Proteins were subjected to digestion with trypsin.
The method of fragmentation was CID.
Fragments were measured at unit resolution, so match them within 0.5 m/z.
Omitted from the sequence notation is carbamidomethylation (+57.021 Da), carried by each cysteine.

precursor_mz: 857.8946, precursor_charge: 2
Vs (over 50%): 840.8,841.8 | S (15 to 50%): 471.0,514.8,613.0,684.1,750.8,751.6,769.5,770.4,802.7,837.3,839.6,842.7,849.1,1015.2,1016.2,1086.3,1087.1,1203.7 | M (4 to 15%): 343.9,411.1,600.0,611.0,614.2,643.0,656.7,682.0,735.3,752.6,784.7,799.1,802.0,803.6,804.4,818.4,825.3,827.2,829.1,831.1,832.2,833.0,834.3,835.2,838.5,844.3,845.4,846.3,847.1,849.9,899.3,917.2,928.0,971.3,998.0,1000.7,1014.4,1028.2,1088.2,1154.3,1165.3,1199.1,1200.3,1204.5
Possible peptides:
* LTWDLASEDADSYTK - 0.99
Modifications: none | Molecular formula: C75H111N17O29 | Theoretical neutral mass: 1713.7734 Da | Error: +0.7 ppm | Intensity explained: 17% | Bonds covered: 8 of 14 | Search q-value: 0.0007
Peak annotations: y3 at 411.1 | y5 at 613.0 | y6 at 684.1 | y7 at 799.1 | y8 at 928.0 | y9 at 1015.2 | y10 at 1086.3 | y13++ at 750.8 | y5 isotope at 614.2